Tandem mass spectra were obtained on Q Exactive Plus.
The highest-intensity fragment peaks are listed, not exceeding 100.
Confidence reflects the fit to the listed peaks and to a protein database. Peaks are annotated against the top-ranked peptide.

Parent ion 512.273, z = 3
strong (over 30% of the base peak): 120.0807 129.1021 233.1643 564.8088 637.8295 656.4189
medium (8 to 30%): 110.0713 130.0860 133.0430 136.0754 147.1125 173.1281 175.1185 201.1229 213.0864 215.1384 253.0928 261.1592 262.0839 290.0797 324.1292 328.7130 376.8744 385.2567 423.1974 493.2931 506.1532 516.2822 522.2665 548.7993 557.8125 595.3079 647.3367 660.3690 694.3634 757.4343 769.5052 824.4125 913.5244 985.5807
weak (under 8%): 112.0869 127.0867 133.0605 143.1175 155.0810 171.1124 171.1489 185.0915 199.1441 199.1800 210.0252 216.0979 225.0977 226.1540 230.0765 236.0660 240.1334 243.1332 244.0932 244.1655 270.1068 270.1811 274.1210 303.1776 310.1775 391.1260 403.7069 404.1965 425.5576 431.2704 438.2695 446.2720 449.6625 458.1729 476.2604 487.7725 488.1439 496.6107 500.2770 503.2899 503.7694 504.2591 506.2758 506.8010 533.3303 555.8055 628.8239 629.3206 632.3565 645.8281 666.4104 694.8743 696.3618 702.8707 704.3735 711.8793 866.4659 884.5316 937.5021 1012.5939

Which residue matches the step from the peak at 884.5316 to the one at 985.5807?
Here the gap is 101.0491, a match for threonine (T) with its residue mass of 101.0477.

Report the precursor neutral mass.
1533.797 Da, from (m/z − 1.00728) × 3.

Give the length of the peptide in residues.
Length: 13 residues.

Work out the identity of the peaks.
112.09 → immonium R-NH3
120.08 → immonium F
133.04 → immonium C(cam)
175.12 → y1
233.16 → a2
261.16 → b2
303.18 → y3
328.71 → y6++
385.26 → y7++
391.13 → internal-C(cam)ET
425.56 → y11+++
431.27 → y4
493.29 → y9++
506.15 → internal-C(cam)ETD
557.81 → y10++
628.82 → y11-H2O++
629.32 → y11-NH3++
637.83 → y11++
656.42 → y6
769.51 → y7
884.53 → y8
985.58 → y9

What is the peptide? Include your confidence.
FLC(cam)ETDIPKKAGR, probability 99%